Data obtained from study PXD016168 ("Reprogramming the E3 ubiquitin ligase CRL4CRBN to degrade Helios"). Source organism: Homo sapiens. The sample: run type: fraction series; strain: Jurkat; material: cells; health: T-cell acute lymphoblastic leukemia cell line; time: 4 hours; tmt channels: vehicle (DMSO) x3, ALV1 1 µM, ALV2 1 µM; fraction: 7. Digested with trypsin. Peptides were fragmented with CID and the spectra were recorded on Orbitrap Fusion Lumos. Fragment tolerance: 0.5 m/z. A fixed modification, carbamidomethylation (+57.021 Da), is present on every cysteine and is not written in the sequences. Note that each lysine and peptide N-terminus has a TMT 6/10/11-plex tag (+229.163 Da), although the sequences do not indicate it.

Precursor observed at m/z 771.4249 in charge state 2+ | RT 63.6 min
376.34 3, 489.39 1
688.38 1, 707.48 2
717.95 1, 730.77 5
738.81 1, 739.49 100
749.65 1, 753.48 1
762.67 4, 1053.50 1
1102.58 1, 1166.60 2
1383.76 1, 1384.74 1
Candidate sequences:
* NTNEM(+15.99)FAIK | highly likely
Mods: oxidation on M5
Chemical formula: C62[13C]8H114N14[15N]2O20S
Precursor error: +1.8 ppm
Explained intensity: 10%
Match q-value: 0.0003
Protein match: Serine/threonine-protein kinase N2 (PKN2, Q16513)
Position in protein: 678-686
Taxon: Homo sapiens
Measured neutral mass: 1540.835 Da
Residues whose order the peaks leave open: N1-E4, M5-A7
Fragment matches:
* 376.34 = y1
* 489.39 = y2
* 688.38 = b4
* 762.67 = precursor-H2O 2+
* 1053.50 = b7
* 1166.60 = b8